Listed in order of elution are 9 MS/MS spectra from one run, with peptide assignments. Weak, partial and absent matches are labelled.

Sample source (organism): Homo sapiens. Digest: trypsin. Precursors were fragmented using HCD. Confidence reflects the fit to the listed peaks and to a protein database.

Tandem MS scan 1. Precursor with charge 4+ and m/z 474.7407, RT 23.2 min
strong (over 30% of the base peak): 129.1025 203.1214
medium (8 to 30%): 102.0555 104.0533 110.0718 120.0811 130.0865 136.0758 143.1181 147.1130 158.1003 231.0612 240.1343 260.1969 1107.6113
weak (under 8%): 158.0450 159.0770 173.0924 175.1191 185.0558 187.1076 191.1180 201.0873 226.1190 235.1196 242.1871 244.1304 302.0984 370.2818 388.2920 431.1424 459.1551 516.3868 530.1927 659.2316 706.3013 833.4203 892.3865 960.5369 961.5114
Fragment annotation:
147.1130: y1 +K
260.1969: y2 +L
388.2920: y3 +K
516.3868: y4 +K
960.5369: y8
1107.6113: y9 +F
833.4203: y14++
129.1025: y1-H2O
130.0865: y1-NH3
242.1871: y2-H2O
370.2818: y3-H2O
203.1214: a2
302.0984: int(N[Deamidated]DA)
431.1424: int(N[Deamidated]DAE)
102.0555: E immonium
104.0533: M immonium
120.0811: F immonium
Rank 1: MVN[Deamidated]DAEKFAEEDKKLK
Estimated probability: 90%
Also possible: none in contention
Formula: C82H134N20O29S
Matched intensity: 62%
Bonds covered: 7 of 15
Organism: Homo sapiens
Residues whose order the peaks leave open: M1-V2, N3-K7, A9-D12

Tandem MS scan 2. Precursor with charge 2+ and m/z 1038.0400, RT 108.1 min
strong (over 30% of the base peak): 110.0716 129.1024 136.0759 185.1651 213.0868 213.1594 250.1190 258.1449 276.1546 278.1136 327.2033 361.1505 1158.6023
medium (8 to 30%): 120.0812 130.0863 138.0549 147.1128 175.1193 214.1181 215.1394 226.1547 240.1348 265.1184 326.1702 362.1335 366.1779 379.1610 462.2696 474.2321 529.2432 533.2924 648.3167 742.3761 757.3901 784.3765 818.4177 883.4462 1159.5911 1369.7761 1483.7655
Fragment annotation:
147.1128: y1 +K
276.1546: y2 +E
533.2924: y5 +SAV
648.3167: y6 +D
818.4177: y8 +AV
1158.6023: y11 +PKD
1483.7655: y14 +PDL
742.3761: y14++
213.1594: b2 +IV
327.2033: b3 +N
129.1024: y1-H2O
130.0863: y1-NH3
258.1449: y2-H2O
185.1651: a2
213.0868: int(PD)
214.1181: int(VN)
226.1547: int(PK)
250.1190: int(NY-CO)
265.1184: int(YT)
278.1136: int(NY)
326.1702: int(PDL)
361.1505: int(NYT-H2O)
379.1610: int(NYT)
136.0759: Y immonium
Rank 1: IVNYTPDLPKDAVDSAVEK with an M+1 precursor
Estimated probability: 90%
Also possible: none in contention
Formula: C92H148N22O32
Matched intensity: 71%
Bonds covered: 9 of 18
Organism: Homo sapiens
Residues whose order the peaks leave open: I1-V2, Y4-T5, P6-L8, P9-D11, A12-V13, S15-V17

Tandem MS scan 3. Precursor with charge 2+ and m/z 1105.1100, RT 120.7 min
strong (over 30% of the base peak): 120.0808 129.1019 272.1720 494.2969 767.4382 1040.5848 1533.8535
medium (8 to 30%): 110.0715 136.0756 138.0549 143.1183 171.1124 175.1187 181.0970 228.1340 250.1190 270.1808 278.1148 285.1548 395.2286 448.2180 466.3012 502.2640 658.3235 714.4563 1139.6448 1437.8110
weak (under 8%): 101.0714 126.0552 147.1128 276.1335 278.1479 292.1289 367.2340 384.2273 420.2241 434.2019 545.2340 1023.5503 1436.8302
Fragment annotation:
175.1187: y1 +R
714.4563: y6
1040.5848: y10
1139.6448: y11 +V
1436.8302: y14 +PTV
1533.8535: y15 +P
767.4382: y15++
270.1808: b3 +VGI
384.2273: b4 +N
1023.5503: y10-NH3
658.3235: b6-NH3
129.1019: a2
143.1183: int(GI-CO)
171.1124: int(GI)
228.1340: int(IN)
250.1190: int(NY-CO)
278.1148: int(NY)
285.1548: int(GIN)
292.1289: int(YQ)
395.2286: int(PPTV)
448.2180: int(GINY)
494.2969: int(PPTVV)
101.0714: Q immonium
136.0756: Y immonium
Rank 1: VGINYQPPTVVPGGDLAKVQR with an M+1 precursor
Estimated probability: 85%
Also possible: none in contention
Formula: C99H162N28O29
Matched intensity: 70%
Bonds covered: 8 of 20
Residues whose order the peaks leave open: V1-I3, Y5-Q6, P8-V10, P12-D15, L16-Q20

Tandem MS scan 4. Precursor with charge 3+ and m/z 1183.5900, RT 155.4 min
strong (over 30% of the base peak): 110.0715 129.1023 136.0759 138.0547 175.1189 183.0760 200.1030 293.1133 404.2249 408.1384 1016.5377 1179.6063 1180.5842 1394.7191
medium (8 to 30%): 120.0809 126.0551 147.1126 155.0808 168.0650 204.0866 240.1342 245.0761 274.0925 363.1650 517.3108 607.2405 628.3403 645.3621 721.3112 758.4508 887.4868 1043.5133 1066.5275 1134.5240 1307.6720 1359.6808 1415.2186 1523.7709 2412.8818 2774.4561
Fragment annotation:
175.1189: y1 +R
404.2249: y4 +TAG
517.3108: y5 +I
645.3621: y6 +Q
758.4508: y7 +L
887.4868: y8 +E
1016.5377: y9 +E
1179.6063: y10 +Y
1307.6720: y11 +K
1394.7191: y12 +S
1043.5133: y18++
200.1030: b2 +AQ
363.1650: b3 +Y
607.2405: b5 +ED
1134.5240: b10
628.3403: y6-NH3
183.0760: b2-NH3
245.0761: int(ED)
293.1133: int(YE)
408.1384: int(YED)
136.0759: Y immonium
Rank 1: AQYEDIAQKSKAEAESLYQSKYEELQITAGR with an M+1 precursor
Estimated probability: 40%
Also possible: AQYEDIAQKSKAEAESLYQ[Deamidated]SKYEELQITAGR (40%); AQYEDIAQ[Deamidated]KSKAEAESLYQSKYEELQITAGR (5%)
Organism: Homo sapiens

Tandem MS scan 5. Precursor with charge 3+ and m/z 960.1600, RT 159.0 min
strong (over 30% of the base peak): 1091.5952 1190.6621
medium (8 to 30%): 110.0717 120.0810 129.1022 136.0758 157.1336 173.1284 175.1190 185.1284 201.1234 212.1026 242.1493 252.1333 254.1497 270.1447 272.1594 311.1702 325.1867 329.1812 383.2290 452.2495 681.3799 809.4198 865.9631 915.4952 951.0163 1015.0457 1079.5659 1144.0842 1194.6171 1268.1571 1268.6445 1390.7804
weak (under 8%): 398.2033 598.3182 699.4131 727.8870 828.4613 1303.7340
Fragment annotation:
175.1190: y1 +R
699.4131: y6
828.4613: y7 +E
727.8870: y12++
809.4198: y13++ +Y
865.9631: y14++ +L
915.4952: y15++ +V
951.0163: y16++ +A
1015.0457: y17++ +Q
1079.5659: y18++ +E
1144.0842: y19++ +E
1194.6171: y20++ +T
1268.1571: y21++ +F
185.1284: b2 +LA
272.1594: b3 +S
598.3182: y10-NH3++
254.1497: b3-H2O
325.1867: b4-H2O
157.1336: a2
173.1284: int(IS-CO)
201.1234: int(IS)
212.1026: int(PN)
120.0810: F immonium
136.0758: Y immonium
Rank 1: LASAFTEEQAVLYNQRVEEISPNIR with an M+1 precursor
Estimated probability: 90%
Also possible: none in contention
Formula: C126H201N35O42
Matched intensity: 52%
Bonds covered: 15 of 24
Organism: Homo sapiens
Residues whose order the peaks leave open: L1-A2, N14-E18, I20-I24

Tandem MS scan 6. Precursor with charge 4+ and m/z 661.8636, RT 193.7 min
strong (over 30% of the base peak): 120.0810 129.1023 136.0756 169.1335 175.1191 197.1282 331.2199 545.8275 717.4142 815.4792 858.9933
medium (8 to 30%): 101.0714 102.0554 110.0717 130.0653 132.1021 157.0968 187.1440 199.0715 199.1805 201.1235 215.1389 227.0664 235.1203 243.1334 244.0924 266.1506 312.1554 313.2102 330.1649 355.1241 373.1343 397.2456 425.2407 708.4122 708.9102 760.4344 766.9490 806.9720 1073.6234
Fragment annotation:
175.1191: y1 +R
331.2199: y2 +R
545.8275: y9++
717.4142: y12++ +LTE
766.9490: y13++ +V
815.4792: y14++ +P
858.9933: y15++ +S
330.1649: b3 +ESL
313.2102: y2-H2O
1073.6234: y9-NH3
708.4122: y12-H2O++
199.0715: b2-H2O
312.1554: b3-H2O
425.2407: b4-H2O
102.0554: a1
169.1335: int(PV-CO)
187.1440: int(LT-CO)
197.1282: int(PV)
201.1235: int(SL)
215.1389: int(LT)
235.1203: int(PH)
243.1334: int(LE)
244.0924: int(DQ)
355.1241: int(EDQ-H2O)
373.1343: int(EDQ)
397.2456: int(LSPV)
101.0714: Q immonium
110.0717: H immonium
708.9102: y12-H2O++ isotope
Rank 1: ESLLEDQLSPVLTEPHLLALDRR
Estimated probability: 90%
Also possible: none in contention
Formula: C116H194N32O38
Matched intensity: 78%
Bonds covered: 8 of 22
Organism: Homo sapiens
Residues whose order the peaks leave open: E1-L3, L4-L8, L12-E14, P15-D21

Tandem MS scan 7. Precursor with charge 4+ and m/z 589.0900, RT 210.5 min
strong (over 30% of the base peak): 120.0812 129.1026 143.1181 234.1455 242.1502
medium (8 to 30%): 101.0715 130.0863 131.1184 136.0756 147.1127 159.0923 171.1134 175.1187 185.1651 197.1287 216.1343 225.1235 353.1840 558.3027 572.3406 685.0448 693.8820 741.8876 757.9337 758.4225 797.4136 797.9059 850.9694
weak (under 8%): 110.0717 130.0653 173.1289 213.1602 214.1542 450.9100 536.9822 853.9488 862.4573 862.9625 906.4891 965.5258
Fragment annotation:
147.1127: y1 +K
234.1455: y2 +S
572.3406: y10++
693.8820: y12++ +QD
757.9337: y13++ +K
850.9694: y14++ +W
171.1134: b2 +GL
129.1026: y1-H2O
130.0863: y1-NH3
216.1343: y2-H2O
906.4891: y15-NH3++
143.1181: a2
214.1542: int(LQ-CO)
242.1502: int(LQ)
101.0715: Q immonium
159.0923: W immonium
Rank 1: GLLQLQWKQDLDRGLELISK
Estimated probability: 90%
Also possible: none in contention
Formula: C106H177N29O31
Matched intensity: 61%
Bonds covered: 7 of 19
Organism: Homo sapiens
Residues whose order the peaks leave open: G1-L2, L3-Q6, Q9-D10, L11-I18

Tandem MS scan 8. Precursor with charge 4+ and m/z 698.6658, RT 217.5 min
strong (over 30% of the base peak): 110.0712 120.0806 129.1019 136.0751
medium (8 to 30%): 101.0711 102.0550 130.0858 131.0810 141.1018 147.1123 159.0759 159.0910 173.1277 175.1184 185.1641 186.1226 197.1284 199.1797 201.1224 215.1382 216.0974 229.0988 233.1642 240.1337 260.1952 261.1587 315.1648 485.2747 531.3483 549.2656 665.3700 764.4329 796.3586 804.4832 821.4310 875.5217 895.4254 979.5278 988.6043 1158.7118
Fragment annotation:
147.1123: y1 +K
260.1952: y2 +L
531.3483: y5 +GTI
804.4832: y8 +SSV
875.5217: y9 +A
988.6043: y10 +I
1158.7118: y12 +GI
665.3700: b5
764.4329: b6 +V
979.5278: b9 +TGG
129.1019: y1-H2O
130.0858: y1-NH3
216.0974: int(TGG)
315.1648: int(VTGG)
136.0751: Y immonium
Rank 1: M[Oxidation]KYILVTGGVISGIGKGIIASSVGTILK
Estimated probability: 90%
Also possible: none in contention
Formula: C127H223N31O36S
Matched intensity: 44%
Bonds covered: 10 of 27
Organism: Homo sapiens
Residues whose order the peaks leave open: M1-L5, T7-G9, V10-K16, G17-I18, S21-V23, G24-I26

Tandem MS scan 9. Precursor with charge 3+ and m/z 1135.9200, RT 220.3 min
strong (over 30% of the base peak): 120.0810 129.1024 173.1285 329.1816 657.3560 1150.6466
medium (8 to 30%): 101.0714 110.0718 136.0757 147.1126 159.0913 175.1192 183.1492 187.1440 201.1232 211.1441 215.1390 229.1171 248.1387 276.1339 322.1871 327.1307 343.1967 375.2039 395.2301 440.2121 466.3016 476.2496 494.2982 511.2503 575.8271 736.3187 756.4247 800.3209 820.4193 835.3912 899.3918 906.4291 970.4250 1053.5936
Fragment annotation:
147.1126: y1 +K
657.3560: y7
329.1816: y7++
756.4247: y8 +V
1053.5936: y11 +PTV
1150.6466: y12 +P
575.8271: y12++
215.1390: b2 +TI
343.1967: b3 +Q
129.1024: y1-H2O
201.1232: y2-NH3
187.1440: a2
229.1171: int(DL)
248.1387: int(QF-CO)
276.1339: int(QF)
327.1307: int(PGGD)
375.2039: int(QFV)
395.2301: int(PPTV)
440.2121: int(PGGDL)
494.2982: int(PPTVV)
511.2503: int(PGGDLA)
101.0714: Q immonium
120.0810: F immonium
136.0757: Y immonium
159.0913: W immonium
Rank 1: TIQFVDWC[Carbamidomethyl]PTGFKVGINYQPPTVVPGGDLAK with an M+1 precursor
Estimated probability: 60%
Also possible: none in contention